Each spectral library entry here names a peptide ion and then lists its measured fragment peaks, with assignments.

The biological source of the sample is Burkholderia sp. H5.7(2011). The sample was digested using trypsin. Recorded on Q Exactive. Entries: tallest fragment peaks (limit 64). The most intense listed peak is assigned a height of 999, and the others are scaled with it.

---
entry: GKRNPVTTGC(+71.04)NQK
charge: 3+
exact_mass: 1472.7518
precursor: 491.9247
mz: [312.7009,822.3793,620.2822,721.3309,326.6982,456.2679,304.1874,129.1024,363.2243,277.1642,263.1663,652.3910,169.1340,563.2628,421.2969,439.2361,805.3585,389.2149,624.3961,268.6507,555.3339,115.0870,208.9970,255.6611,258.1457,275.1707,318.6842,254.6536,161.1288,130.0865,340.7148,318.1851,368.2154,823.5709,327.6884,355.1605,147.0588,147.1127,804.3672,442.8176,704.3044,377.2203,557.3124,372.1864,735.4317,486.2527,232.0755,480.2469,483.3487,197.1288,257.1608,354.7101]
intensity: [999,368,173,169,120,114,105,74,63,62,53,48,47,46,42,42,41,41,39,37,36,34,30,29,29,27,26,26,25,24,23,23,23,23,22,22,21,21,20,20,19,19,19,19,17,17,12,11,11,11,10,10]
ion: [null,"y7+","y5+","y6+","b6++","b4+",null,"y1-H2O+",null,"b5++",null,"b6+","internal-PV-CO","y4+",null,null,"y7-NH3+","y3+","a6+","b5-NH3++",null,null,null,null,"y2-NH3+","y2+",null,null,null,"y1-NH3+",null,"b6-NH3++","b7-H2O++",null,null,null,null,"y1+","y7-H2O+",null,"y6-NH3+","b7++",null,"y3-NH3+","b7-H2O+","precursor-NH3+++","internal-GC(+71.04)",null,null,"internal-PV","y2-H2O+",null]
Assignment confidence: 0.90